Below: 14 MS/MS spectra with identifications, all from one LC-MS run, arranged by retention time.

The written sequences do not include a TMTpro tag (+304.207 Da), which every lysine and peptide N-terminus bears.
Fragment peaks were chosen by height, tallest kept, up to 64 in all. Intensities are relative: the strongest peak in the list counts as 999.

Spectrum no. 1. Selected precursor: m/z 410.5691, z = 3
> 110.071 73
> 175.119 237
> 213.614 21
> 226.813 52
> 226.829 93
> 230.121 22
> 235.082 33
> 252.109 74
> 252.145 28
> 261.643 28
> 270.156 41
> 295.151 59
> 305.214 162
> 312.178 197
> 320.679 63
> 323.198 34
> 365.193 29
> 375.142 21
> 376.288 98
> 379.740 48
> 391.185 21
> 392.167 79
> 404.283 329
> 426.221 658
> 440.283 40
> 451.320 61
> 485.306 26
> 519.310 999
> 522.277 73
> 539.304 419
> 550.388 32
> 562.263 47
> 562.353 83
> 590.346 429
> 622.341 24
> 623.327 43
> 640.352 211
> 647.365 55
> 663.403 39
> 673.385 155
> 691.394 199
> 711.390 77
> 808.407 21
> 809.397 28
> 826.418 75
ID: VDATLNHR
Chance of being right: 99%
Calculated monoisotopic mass: 1228.6849 Da | Precursor error: +0.5 ppm | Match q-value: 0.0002 | Measured neutral mass: 1228.685 Da
Identified fragments: 110.071 (imm. H), 175.119 (y1), 213.614 (y3^2+), 252.109 (int NH), 261.643 (y4-NH3^2+), 270.156 (y4^2+), 295.151 (y2-NH3), 305.214 (cleaved tag), 312.178 (y2), 320.679 (y5^2+), 365.193 (int LNH), 376.288 (a1), 404.283 (b1), 426.221 (y3), 519.310 (b2), 522.277 (y4-NH3), 539.304 (y4), 562.353 (a3), 590.346 (b3), 622.341 (y5-H2O), 623.327 (y5-NH3), 640.352 (y5), 663.403 (a4), 673.385 (b4-H2O), 691.394 (b4), 711.390 (y6), 808.407 (y7-H2O), 809.397 (y7-NH3), 826.418 (y7)

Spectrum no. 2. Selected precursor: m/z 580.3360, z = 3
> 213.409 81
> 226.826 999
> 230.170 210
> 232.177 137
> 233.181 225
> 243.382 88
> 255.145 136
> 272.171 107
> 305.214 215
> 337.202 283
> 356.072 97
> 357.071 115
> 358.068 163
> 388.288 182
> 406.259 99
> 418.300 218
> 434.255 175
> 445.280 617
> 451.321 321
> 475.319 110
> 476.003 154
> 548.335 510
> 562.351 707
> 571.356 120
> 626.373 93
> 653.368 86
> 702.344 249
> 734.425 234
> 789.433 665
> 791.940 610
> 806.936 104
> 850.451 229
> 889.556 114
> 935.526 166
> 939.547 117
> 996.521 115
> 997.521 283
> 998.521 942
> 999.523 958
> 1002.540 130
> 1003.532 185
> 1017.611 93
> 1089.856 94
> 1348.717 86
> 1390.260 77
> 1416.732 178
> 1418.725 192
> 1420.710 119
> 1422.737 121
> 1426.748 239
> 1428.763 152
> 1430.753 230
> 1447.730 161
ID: EITSDGQKPR
Chance of being right: 85%
Calculated monoisotopic mass: 1737.9870 Da | Precursor error: -0.5 ppm | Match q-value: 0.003 | Measured neutral mass: 1737.986 Da
Identified fragments: 255.145 (y2-NH3), 272.171 (y2), 305.214 (cleaved tag), 406.259 (a1), 434.255 (b1), 445.280 (y5^2+), 653.368 (y9^2+), 734.425 (b8^2+), 850.451 (b5), 889.556 (y5)

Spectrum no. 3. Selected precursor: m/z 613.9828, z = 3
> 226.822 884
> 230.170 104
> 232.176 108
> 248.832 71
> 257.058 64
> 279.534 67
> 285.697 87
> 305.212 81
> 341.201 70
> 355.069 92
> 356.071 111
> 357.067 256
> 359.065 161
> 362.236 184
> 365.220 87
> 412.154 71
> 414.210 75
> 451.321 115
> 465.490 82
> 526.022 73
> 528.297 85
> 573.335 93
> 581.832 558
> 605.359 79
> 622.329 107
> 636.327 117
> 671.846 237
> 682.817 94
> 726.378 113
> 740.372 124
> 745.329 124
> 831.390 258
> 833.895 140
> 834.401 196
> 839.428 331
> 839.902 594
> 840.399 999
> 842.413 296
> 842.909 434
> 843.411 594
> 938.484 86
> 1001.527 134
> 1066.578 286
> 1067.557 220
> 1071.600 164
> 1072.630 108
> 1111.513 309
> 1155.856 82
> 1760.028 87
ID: GPNRPGEAGMAHWR
Chance of being right: 90%
Calculated monoisotopic mass: 1838.9283 Da | Precursor error: -0.9 ppm | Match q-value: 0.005 | Measured neutral mass: 1838.927 Da
Identified fragments: 305.212 (cleaved tag), 362.236 (b1), 365.220 (b4^2+), 573.335 (b3), 636.327 (b10^2+), 671.846 (b11^2+), 682.817 (y12-NH3^2+), 740.372 (b12^2+), 1111.513 (y10)

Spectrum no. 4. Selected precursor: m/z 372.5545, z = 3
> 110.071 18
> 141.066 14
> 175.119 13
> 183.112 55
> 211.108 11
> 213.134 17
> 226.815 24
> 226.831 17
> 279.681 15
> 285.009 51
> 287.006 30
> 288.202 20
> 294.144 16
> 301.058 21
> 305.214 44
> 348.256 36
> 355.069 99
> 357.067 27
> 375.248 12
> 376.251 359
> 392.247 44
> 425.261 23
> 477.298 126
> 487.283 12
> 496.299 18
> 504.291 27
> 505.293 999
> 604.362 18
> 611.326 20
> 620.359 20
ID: SIDAHIR
Chance of being right: 90%
Calculated monoisotopic mass: 1114.6419 Da | Precursor error: -0.2 ppm | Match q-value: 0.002 | Measured neutral mass: 1114.642 Da
Identified fragments: 110.071 (imm. H), 175.119 (y1), 213.134 (y3^2+), 288.202 (y2), 305.214 (cleaved tag), 392.247 (b1), 425.261 (y3), 496.299 (y4), 611.326 (y5), 620.359 (b3)

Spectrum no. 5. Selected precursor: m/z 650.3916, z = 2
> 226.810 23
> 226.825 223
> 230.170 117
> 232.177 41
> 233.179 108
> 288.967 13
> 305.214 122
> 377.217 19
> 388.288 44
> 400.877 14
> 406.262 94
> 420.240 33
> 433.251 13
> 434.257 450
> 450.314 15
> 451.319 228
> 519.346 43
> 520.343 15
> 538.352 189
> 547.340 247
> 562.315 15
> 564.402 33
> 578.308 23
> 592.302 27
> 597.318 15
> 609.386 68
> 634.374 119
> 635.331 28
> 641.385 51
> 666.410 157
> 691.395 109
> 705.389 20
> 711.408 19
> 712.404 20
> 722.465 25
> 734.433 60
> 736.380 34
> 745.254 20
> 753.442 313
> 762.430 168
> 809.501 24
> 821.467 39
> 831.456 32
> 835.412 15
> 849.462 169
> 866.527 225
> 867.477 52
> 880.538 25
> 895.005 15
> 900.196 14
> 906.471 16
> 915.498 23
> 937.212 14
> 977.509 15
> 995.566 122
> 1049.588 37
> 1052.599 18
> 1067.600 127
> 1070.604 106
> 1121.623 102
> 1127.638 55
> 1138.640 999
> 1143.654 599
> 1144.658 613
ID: EISGASK
Chance of being right: 99%
Calculated monoisotopic mass: 1298.7691 Da | Precursor error: -0.4 ppm | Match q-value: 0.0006 | Measured neutral mass: 1298.769 Da
Identified fragments: 305.214 (cleaved tag), 406.262 (a1), 434.257 (b1), 451.319 (y1), 519.346 (a2), 520.343 (y2-H2O), 538.352 (y2), 547.340 (b2), 609.386 (y3), 634.374 (b3), 641.385 (precursor-H2O^2+), 666.410 (y4), 691.395 (b4), 734.433 (a5), 753.442 (y5), 762.430 (b5), 821.467 (a6), 831.456 (b6-H2O), 849.462 (b6), 866.527 (y6)

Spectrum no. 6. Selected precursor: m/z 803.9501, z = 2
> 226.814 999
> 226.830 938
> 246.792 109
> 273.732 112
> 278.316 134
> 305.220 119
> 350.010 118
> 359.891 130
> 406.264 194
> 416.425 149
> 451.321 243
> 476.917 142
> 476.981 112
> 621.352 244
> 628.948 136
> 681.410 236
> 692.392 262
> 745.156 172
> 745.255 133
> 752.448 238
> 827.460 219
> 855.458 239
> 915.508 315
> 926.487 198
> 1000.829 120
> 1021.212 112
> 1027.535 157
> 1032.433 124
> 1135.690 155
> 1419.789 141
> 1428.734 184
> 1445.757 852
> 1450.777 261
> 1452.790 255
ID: TTNAYATEK
Chance of being right: 99%
Calculated monoisotopic mass: 1605.8859 Da | Precursor error: -0.2 ppm | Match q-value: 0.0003 | Measured neutral mass: 1605.886 Da
Identified fragments: 406.264 (b1), 451.321 (y1), 621.352 (b3), 681.410 (y3), 692.392 (b4), 752.448 (y4), 827.460 (a5), 855.458 (b5), 915.508 (y5), 926.487 (b6), 1027.535 (b7)

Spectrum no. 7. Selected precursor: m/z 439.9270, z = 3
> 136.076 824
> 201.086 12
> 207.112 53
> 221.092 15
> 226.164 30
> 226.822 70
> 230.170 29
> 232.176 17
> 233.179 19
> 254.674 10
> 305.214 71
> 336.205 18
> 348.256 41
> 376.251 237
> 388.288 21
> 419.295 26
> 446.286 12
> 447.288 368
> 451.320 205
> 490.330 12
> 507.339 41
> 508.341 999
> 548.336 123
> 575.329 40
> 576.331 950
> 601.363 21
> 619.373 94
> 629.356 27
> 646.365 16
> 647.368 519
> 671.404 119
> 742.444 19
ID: AAEAYGK
Chance of being right: 99%
Calculated monoisotopic mass: 1316.7585 Da | Precursor error: +0.5 ppm | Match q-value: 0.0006 | Measured neutral mass: 1316.759 Da
Identified fragments: 136.076 (imm. Y), 201.086 (int AE), 221.092 (int YG), 226.164 (y1^2+), 254.674 (y2^2+), 305.214 (cleaved tag), 336.205 (y3^2+), 348.256 (a1), 376.251 (b1), 419.295 (a2), 447.288 (b2), 451.320 (y1), 490.330 (y2-H2O), 508.341 (y2), 548.336 (a3), 576.331 (b3), 619.373 (a4), 629.356 (b4-H2O), 647.368 (b4), 671.404 (y3), 742.444 (y4)

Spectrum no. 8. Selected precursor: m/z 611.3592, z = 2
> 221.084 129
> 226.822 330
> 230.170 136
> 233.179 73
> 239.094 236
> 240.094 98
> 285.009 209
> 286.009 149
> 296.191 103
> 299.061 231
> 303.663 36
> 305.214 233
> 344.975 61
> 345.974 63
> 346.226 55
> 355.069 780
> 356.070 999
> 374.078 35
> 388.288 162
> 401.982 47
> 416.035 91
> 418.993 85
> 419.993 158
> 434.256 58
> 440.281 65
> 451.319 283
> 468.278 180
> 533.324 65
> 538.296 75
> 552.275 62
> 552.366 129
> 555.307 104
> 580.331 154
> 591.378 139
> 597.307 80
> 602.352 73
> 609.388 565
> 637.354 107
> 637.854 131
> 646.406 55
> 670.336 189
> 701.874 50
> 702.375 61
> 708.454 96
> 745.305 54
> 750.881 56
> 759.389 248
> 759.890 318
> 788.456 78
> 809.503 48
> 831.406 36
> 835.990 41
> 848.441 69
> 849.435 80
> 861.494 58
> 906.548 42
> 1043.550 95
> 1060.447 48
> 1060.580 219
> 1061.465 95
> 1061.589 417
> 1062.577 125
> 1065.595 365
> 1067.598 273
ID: EVLTNVSR
Chance of being right: 90%
Calculated monoisotopic mass: 1220.7049 Da | Precursor error: -0.9 ppm | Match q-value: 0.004 | Measured neutral mass: 1220.704 Da
Identified fragments: 305.214 (cleaved tag), 434.256 (b1), 533.324 (b2), 602.352 (precursor-H2O^2+), 646.406 (b3), 788.456 (y7), 861.494 (b5)

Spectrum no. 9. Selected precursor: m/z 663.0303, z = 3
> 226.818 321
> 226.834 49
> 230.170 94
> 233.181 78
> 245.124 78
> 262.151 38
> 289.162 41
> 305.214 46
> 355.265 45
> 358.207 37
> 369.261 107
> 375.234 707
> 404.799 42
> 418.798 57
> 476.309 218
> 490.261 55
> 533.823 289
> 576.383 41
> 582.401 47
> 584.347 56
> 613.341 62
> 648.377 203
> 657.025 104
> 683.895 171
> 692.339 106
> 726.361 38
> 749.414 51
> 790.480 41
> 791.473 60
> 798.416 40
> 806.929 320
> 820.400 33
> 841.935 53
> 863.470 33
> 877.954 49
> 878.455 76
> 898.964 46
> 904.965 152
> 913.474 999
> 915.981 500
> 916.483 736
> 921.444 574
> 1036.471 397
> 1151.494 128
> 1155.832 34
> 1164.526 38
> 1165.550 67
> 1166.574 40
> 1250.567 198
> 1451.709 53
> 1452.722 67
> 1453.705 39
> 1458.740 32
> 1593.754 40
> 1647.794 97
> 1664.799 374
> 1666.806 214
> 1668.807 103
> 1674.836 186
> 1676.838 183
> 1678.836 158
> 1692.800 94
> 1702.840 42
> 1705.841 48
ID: KVDDTQAMDLSR
Chance of being right: 99%
Calculated monoisotopic mass: 1986.0701 Da | Precursor error: -0.5 ppm | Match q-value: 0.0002 | Measured neutral mass: 1986.069 Da
Identified fragments: 245.124 (y2-NH3), 262.151 (y2), 305.214 (cleaved tag), 358.207 (y3-NH3), 369.261 (b1^2+), 375.234 (y3), 418.798 (b2^2+), 476.309 (b3^2+), 490.261 (y4), 533.823 (b4^2+), 584.347 (b5^2+), 648.377 (b6^2+), 657.025 (precursor-H2O^3+), 683.895 (b7^2+), 692.339 (y6), 749.414 (b8^2+), 798.416 (b9-NH3^2+), 806.929 (b9^2+), 820.400 (y7), 863.470 (b10^2+), 921.444 (y8), 1036.471 (y9), 1151.494 (y10), 1250.567 (y11)

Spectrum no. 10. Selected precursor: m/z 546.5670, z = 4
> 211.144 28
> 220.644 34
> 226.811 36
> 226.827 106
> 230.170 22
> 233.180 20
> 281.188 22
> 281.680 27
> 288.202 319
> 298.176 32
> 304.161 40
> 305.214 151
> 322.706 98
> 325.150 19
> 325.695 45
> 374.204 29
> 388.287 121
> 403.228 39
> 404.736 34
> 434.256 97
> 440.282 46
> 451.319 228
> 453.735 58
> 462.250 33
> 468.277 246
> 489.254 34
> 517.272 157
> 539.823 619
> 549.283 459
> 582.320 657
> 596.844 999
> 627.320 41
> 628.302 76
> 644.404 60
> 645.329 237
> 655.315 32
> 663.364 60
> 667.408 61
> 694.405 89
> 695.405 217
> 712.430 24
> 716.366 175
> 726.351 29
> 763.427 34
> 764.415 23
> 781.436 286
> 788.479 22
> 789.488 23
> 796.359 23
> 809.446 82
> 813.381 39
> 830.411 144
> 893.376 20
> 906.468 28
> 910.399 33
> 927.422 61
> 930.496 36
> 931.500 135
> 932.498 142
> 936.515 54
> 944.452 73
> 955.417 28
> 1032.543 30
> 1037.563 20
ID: EDPKNPLSDQK
Chance of being right: 99%
Calculated monoisotopic mass: 2182.2415 Da | Precursor error: -1.2 ppm | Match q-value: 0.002 | Measured neutral mass: 2182.239 Da
Identified fragments: 281.680 (y2-NH3^2+), 298.176 (int PLS), 305.214 (cleaved tag), 434.256 (b1), 451.319 (y1), 539.823 (b4^2+), 549.283 (b2), 596.844 (b5^2+), 644.404 (int PKN), 694.405 (y3), 763.427 (y4-H2O), 764.415 (y4-NH3), 781.436 (y4)
Apparently also in the isolation window: YNLNNAQNDLR (3+), giving 288.202 (y2), 403.228 (y3), 517.272 (y4), 582.320 (b2), 645.329 (y5), 695.405 (b3), 716.366 (y6), 809.446 (b4), 830.411 (y7), 944.452 (y8)

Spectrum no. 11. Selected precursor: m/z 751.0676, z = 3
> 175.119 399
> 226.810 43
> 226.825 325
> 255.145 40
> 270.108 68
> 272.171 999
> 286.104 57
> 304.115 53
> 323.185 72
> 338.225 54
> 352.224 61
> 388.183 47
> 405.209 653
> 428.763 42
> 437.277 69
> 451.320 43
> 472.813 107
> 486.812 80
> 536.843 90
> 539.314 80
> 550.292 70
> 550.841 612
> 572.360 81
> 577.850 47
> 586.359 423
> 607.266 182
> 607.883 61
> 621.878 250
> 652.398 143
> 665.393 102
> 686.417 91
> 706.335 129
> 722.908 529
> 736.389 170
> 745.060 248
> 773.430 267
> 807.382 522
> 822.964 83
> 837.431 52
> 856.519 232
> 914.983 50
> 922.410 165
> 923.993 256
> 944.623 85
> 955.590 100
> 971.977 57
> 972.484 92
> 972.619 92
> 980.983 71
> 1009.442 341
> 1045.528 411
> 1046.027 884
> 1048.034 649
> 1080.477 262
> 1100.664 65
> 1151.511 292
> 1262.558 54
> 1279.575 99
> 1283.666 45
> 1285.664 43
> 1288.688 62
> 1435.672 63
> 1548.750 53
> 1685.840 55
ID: LRELGVQAASDTVSDTER
Chance of being right: 99%
Calculated monoisotopic mass: 2250.1776 Da | Precursor error: +1.5 ppm | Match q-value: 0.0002 | Measured neutral mass: 2250.181 Da
Identified fragments: 175.119 (y1), 286.104 (int SDT-H2O), 304.115 (int SDT), 352.224 (b3^2+), 388.183 (y3-NH3), 405.209 (y3), 428.763 (b5-NH3^2+), 437.277 (b5^2+), 486.812 (b6^2+), 550.841 (b7^2+), 577.850 (b8-NH3^2+), 586.359 (b8^2+), 607.266 (y5), 621.878 (b9^2+), 665.393 (b10^2+), 686.417 (b3-NH3), 706.335 (y6), 722.908 (b11^2+), 745.060 (precursor-H2O^3+), 773.430 (b12^2+), 807.382 (y7), 822.964 (b13^2+), 856.519 (b5-NH3), 914.983 (b15-H2O^2+), 922.410 (y8), 923.993 (b15^2+), 944.623 (a6), 955.590 (b6-NH3), 972.619 (b6), 1009.442 (y9), 1080.477 (y10), 1100.664 (b7), 1151.511 (y11), 1262.558 (y12-NH3), 1279.575 (y12), 1435.672 (y14), 1548.750 (y15)

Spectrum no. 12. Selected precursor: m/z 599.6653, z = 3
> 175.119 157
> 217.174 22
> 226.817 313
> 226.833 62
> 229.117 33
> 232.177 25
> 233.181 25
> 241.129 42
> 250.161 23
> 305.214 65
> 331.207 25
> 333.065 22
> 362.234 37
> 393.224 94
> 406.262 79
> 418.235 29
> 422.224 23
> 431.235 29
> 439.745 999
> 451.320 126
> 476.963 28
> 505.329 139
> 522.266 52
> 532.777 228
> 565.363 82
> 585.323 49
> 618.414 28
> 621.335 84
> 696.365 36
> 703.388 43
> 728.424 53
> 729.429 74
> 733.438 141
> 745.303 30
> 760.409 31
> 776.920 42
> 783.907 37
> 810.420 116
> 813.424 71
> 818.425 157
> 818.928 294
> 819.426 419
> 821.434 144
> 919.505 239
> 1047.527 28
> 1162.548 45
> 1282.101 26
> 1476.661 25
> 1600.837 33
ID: TVLDADTRVEFAR
Chance of being right: 99%
Calculated monoisotopic mass: 1795.9753 Da | Precursor error: -0.7 ppm | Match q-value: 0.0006 | Measured neutral mass: 1795.974 Da
Identified fragments: 175.119 (y1), 229.117 (int LD), 305.214 (cleaved tag), 393.224 (y3), 406.262 (b1), 431.235 (y7-NH3^2+), 439.745 (y7^2+), 505.329 (b2), 522.266 (y4), 532.777 (y9^2+), 618.414 (b3), 621.335 (y5), 696.365 (y12^2+), 733.438 (b4), 760.409 (y6-NH3), 919.505 (b6), 1047.527 (y9-NH3), 1162.548 (y10-NH3)

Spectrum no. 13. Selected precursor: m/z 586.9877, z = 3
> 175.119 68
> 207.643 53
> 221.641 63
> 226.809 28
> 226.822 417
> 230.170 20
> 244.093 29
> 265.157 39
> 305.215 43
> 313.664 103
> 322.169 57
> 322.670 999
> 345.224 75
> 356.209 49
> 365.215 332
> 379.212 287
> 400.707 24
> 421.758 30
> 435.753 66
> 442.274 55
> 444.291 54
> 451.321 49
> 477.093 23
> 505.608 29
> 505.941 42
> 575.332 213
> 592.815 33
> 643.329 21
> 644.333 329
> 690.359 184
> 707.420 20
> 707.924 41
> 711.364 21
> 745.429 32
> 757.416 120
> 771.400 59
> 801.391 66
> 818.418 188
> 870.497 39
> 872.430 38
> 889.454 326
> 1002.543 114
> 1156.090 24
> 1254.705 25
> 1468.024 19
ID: HSDILAQDMVAVR
Chance of being right: 99%
Calculated monoisotopic mass: 1757.9419 Da | Precursor error: -0.4 ppm | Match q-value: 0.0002 | Measured neutral mass: 1757.941 Da
Identified fragments: 175.119 (y1), 221.641 (b1^2+), 244.093 (int QD), 265.157 (b2^2+), 305.215 (cleaved tag), 313.664 (b3-H2O^2+), 322.670 (b3^2+), 345.224 (y3), 379.212 (b4^2+), 400.707 (y7-H2O^2+), 435.753 (b5^2+), 442.274 (b1), 444.291 (y4), 575.332 (y5), 592.815 (b8^2+), 644.333 (b3), 690.359 (y6), 757.416 (b4), 801.391 (y7-NH3), 818.418 (y7), 870.497 (b5), 872.430 (y8-NH3), 889.454 (y8), 1002.543 (y9)

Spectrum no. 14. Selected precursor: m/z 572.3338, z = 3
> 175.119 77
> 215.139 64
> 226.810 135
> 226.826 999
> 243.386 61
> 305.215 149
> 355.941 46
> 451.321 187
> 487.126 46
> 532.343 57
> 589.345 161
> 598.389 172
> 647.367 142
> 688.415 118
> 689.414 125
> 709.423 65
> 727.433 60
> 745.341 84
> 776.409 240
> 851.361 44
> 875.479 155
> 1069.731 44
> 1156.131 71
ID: AGVDEVIEFK
Chance of being right: 99%
Calculated monoisotopic mass: 1713.9798 Da | Precursor error: -0.2 ppm | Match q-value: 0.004 | Measured neutral mass: 1713.980 Da
Identified fragments: 305.215 (cleaved tag), 451.321 (y1), 532.343 (b3), 598.389 (y2), 647.367 (b4), 709.423 (y3-H2O), 727.433 (y3), 776.409 (b5), 875.479 (b6)

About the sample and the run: Taxon: Bdellovibrio bacteriovorus HD100. Conditions of this sample: strain: HD100 and K-12 MG1655; material: cell pellet; genotype: wild type; medium: Ca/HEPES buffer. Peptides were generated by digestion with trypsin. The instrument used was Orbitrap Fusion Lumos.